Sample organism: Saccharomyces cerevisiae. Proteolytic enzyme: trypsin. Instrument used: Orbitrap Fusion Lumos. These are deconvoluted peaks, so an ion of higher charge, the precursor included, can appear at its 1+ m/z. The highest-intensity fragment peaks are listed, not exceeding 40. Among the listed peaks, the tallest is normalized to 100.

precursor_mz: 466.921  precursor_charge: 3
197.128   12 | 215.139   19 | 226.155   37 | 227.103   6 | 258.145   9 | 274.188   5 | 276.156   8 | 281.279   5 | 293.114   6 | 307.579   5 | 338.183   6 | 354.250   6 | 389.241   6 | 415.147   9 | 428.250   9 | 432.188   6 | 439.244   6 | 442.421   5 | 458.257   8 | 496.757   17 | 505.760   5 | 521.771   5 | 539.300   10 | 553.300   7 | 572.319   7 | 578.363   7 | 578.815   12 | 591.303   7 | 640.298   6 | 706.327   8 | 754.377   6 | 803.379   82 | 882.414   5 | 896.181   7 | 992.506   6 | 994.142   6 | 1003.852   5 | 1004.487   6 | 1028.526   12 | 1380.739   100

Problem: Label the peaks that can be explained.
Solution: 276.156 is y2 +EK | 389.241 is y3 +L | 591.303 is y5 +SD | 706.327 is y6 +D | 803.379 is y7 +P | 1028.526 is y9 +PK | 578.815 is y10(2+) +K | 505.760 is b9(2+) | 258.145 is y2-18 | 578.363 is b5-18 | 439.244 is b8-18(2+) | 992.506 is b9-18 | 496.757 is b9-18(2+) | 553.300 is b10-18(2+) | 215.139 is a2 | 226.155 is internal KP | 354.250 is internal KPK | 415.147 is internal PDSD | 640.298 is internal PKPDSD

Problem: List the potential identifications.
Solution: ELKPKPDSDLEK (prob. 99%)